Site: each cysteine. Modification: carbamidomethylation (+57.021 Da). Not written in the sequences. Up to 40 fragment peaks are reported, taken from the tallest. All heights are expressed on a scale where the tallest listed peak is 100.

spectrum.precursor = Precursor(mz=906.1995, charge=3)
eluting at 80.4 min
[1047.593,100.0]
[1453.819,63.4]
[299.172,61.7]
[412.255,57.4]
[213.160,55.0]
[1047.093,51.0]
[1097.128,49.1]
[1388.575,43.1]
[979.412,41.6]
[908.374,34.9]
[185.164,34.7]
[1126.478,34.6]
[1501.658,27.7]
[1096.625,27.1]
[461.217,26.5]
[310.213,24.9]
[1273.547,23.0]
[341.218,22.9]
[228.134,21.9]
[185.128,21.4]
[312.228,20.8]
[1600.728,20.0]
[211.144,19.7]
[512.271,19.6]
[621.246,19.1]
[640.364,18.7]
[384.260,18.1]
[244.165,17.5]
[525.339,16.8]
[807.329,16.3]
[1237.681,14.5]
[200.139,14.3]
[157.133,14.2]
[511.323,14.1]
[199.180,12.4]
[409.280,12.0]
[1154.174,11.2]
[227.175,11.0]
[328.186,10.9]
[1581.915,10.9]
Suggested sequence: ALNLIVPIVSDKPAIMLELHAAFLK
Certainty: 0.90
PTMs: none
Molecular formula: C128H214N30O32S
Precursor error: +0.2 ppm
Intensity explained: 52%
Backbone bonds with an ion: 7 of 24
Source protein: Protein purity of essence (poe, Q9VLT5)
Protein positions: 1230-1254
Order not shown by the fragments: A1-L2, P7-D11, P13-K25
Explained peaks: {"1453.819": "y_13", "1581.915": "y_14", "1047.093": "y_19++", "1096.625": "y_20++", "185.128": "b_2", "299.172": "b_3", "412.255": "b_4", "525.339": "b_5", "157.133": "a_2", "384.260": "a_4", "310.213": "internal IVP", "341.218": "internal LNL", "409.280": "internal VPIV", "512.271": "internal PIVSD", "640.364": "internal PIVSDK", "1047.593": "y_19++ 13C", "1097.128": "y_20++ 13C"}
Apparently also in the isolation window: LVVLDFFATWCGPCK, charge 2, m/z 906.94; its peaks: b_2 213.160, b_3 312.228, y_4 461.217, y_5 621.246, y_6 807.329, y_7 908.374, y_8 979.412, y_9 1126.478, y_10 1273.547, y_11 1388.575, y_12 1501.658, y_13 1600.728

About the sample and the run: The sample comes from Drosophila melanogaster. Sample conditions: material: ovary; genotype: transgenic Zucchini-TurboID; treatment: bait: Zucchini-TurboID; extract: streptavidin-enriched biotinylated peptides. Digestion enzyme: trypsin. Fragment spectra were generated by HCD and measured on Orbitrap Eclipse.